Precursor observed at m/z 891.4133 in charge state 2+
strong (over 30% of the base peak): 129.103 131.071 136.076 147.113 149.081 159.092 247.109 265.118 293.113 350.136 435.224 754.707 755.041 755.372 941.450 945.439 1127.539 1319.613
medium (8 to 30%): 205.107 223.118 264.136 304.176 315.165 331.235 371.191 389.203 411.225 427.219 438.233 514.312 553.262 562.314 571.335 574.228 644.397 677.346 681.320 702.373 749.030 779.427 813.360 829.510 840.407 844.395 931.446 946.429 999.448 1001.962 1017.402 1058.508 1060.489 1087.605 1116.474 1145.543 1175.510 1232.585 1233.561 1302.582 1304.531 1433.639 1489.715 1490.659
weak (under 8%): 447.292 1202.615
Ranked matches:
1) YEGISSSLTYQDYQK [99%]
PTMs: none
Chemical formula: C79H116N18O29
Calculated mass: 1780.8156 Da
Mass error: -2.0 ppm
Explained intensity: 42%
Cleavages seen: 12 of 14
Measured neutral mass: 1780.812 Da
Fragment ions:
  129.103 y1-H2O
  136.076 imm. Y
  147.113 y1
  265.118 a2
  293.113 b2
  350.136 b3
  389.203 SSLT internal
  438.233 y3
  553.262 y4
  681.320 y5
  844.395 y6
  945.439 y7
  1058.508 y8
  1127.539 y9-H2O
  1145.543 y9
  1232.585 y10
  1302.582 y11-NH3
  1319.613 y11
  1489.715 y13
  1490.659 b13-NH3

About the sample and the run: Sample origin: Plasmodium falciparum 3D7. The study identifies proteins associated with var virulence gene regulatory elements in Plasmodium falciparum by targeting a tagged, catalytically inactive Cas9 to var promoters or introns, cross-linking, and immunoprecipitating chromatin for label-free proteomics. A non-targeted dCas9 strain served as background control, with replicate immunoprecipitations per strain. Sample conditions: strain: 3D7. Proteolysis: trypsin. Precursors were fragmented using HCD; instrument: Q Exactive HF-X.